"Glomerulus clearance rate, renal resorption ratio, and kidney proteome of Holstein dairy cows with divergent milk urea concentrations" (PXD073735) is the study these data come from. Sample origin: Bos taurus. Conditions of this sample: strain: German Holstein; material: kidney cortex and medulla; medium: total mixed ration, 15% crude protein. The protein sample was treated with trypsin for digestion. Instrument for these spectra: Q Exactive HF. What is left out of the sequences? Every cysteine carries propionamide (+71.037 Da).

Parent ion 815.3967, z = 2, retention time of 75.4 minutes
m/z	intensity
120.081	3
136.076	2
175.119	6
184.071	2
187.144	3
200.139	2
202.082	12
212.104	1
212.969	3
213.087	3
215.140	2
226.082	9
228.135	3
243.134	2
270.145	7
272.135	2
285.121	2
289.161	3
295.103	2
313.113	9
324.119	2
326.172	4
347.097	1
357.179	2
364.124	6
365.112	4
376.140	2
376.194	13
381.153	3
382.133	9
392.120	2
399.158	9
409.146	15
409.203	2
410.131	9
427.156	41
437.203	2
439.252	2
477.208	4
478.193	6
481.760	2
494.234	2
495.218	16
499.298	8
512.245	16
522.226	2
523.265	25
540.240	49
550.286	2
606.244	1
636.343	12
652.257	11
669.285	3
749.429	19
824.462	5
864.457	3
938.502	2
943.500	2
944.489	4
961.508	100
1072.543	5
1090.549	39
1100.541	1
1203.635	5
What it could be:
* [Gln->pyro-Glu]-QNSNIEPDLIFSNR	99%
Mods: cyclisation to pyroglutamate on the N-terminus
Elemental formula: C70H108N20O25
Theoretical neutral mass: 1628.7794 Da
Cleavages seen: 12 of 13
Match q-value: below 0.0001
From protein: Low-density lipoprotein receptor-related protein 2 (LRP2, F1N6H1)
Residues: 3189-3202
Protein's organism: Bos taurus
Residues the ladder does not order: Q1-N2
Peaks accounted for: 120.081 immonium F, 175.119 y(1), 184.071 internal-NS-H2O, 200.139 internal-NI-CO, 202.082 internal-NS, 213.087 internal-PD, 215.140 internal-IE-CO, 226.082 b(2), 228.135 internal-NI, 243.134 internal-IE, 272.135 y(2)-NH3, 285.121 a(3), 289.161 y(2), 295.103 b(3)-H2O, 313.113 b(3), 326.172 internal-PDL, 357.179 internal-NIE, 376.194 y(3), 399.158 a(4), 409.146 b(4)-H2O, 410.131 b(4)-NH3, 427.156 b(4), 439.252 internal-PDLI, 512.245 a(5), 522.226 b(5)-H2O, 523.265 y(4), 540.240 b(5), 636.343 y(5), 652.257 b(6)-NH3, 669.285 b(6), 749.429 y(6), 864.457 y(7), 943.500 y(8)-H2O, 944.489 y(8)-NH3, 961.508 y(8), 1072.543 y(9)-H2O, 1090.549 y(9), 1203.635 y(10)